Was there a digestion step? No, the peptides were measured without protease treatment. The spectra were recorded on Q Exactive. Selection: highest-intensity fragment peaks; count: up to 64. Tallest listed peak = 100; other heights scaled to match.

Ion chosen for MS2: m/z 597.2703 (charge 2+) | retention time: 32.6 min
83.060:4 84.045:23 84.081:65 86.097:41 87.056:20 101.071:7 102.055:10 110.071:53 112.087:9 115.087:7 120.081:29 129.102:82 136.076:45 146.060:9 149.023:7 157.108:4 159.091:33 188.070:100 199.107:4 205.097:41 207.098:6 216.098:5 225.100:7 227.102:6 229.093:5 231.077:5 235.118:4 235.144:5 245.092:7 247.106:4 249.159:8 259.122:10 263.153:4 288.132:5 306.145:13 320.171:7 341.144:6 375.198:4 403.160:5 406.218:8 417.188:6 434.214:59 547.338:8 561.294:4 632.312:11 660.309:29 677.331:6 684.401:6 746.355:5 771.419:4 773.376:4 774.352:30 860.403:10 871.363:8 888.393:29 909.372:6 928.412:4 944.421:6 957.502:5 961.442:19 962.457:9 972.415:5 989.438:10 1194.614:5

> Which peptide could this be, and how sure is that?
RYNPENNTW 99%

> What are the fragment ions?
84.045: imm E-H2O
87.056: imm N
102.055: imm E
112.087: imm R-NH3
136.076: imm Y
159.091: imm W
205.097: y1
288.132: y2-H2O
306.145: y2
320.171: b2
341.144: NPE internal
403.160: y3-NH3
406.218: a3
417.188: b3-NH3
434.214: b3
632.312: a5
660.309: b5
746.355: a6
774.352: b6
860.403: a7
871.363: b7-NH3
888.393: b7
961.442: a8
972.415: b8-NH3
989.438: b8

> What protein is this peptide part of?
Influenza virus NS1A-binding protein (IVNS1ABP, Q9Y6Y0), residues 531 to 539.

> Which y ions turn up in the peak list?
y1 and y2.

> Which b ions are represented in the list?
b2, b3, b5, b6, b7 and b8.